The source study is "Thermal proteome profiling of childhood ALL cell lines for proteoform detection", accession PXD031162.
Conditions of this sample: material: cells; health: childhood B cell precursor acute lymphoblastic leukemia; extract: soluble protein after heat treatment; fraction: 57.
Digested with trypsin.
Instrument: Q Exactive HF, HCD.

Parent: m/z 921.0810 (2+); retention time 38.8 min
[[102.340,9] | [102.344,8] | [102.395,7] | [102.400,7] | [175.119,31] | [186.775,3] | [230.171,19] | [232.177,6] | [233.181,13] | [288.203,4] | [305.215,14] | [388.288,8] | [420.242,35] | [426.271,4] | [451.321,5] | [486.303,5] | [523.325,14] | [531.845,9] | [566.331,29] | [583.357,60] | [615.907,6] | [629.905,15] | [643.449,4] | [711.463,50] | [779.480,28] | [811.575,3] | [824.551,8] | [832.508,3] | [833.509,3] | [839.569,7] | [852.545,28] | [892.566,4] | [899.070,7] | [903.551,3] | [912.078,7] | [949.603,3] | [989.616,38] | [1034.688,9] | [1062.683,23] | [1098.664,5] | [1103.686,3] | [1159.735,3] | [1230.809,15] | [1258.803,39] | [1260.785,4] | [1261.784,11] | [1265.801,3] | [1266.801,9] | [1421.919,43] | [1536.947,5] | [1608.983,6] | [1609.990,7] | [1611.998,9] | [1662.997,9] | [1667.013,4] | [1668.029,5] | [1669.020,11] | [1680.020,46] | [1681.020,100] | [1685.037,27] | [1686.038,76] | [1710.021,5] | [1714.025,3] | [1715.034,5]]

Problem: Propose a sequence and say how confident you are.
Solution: [TMTpro]-DK[TMTpro]PLPVPPTLR [99%]

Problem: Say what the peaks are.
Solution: 175.119 (y(1)); 288.203 (y(2)); 486.303 (y(4)); 583.357 (y(5)); 779.480 (y(7)); 892.566 (y(8)); 989.616 (y(9)); 1421.919 (y(10)); 711.463 (y(10)²⁺); 420.242 (b(1)); 852.545 (b(2)); 949.603 (b(3)); 1062.683 (b(4)); 1159.735 (b(5)); 1258.803 (b(6)); 629.905 (b(6)²⁺); 566.331 (y(5)-NH3); 824.551 (a(2)); 1034.688 (a(4)); 1230.809 (a(6)); 912.078 (p-H2O²⁺); 643.449 (internal K[TMTpro]PL); 305.215 (intact tag)